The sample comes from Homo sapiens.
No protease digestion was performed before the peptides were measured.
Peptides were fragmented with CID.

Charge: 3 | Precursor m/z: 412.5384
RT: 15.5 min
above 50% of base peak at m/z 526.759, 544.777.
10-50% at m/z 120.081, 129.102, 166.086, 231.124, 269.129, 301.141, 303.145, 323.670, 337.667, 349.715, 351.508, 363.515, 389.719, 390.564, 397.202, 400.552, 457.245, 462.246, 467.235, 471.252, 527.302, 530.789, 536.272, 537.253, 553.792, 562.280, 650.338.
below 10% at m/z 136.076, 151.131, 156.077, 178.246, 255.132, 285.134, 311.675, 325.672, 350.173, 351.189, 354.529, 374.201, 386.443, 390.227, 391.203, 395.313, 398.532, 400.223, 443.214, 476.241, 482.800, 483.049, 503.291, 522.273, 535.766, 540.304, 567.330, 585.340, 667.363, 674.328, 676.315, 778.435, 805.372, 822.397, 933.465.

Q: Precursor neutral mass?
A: Neutral mass = 3 × (m/z − 1.00728) = 1234.593 Da.

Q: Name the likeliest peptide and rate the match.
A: GRHWHMKHF (99%)

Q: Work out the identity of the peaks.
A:
y1 166.086
y2 303.145
y4 562.280
y5(2+) 350.173
y6(2+) 443.214
b3 351.189
b5 674.328
b5(2+) 337.667
b6 805.372
b7 933.465
b7(2+) 467.235
b8(2+) 535.766
y2-H2O 285.134
b8-H2O(2+) 526.759
internal HMK 397.202
imm. F 120.081
Apparently also in the isolation window: HRNELKYFK, charge 3, m/z 412.23; its peaks: y3 457.245, b4 537.253, y4 585.340, b5 650.338, b6 778.435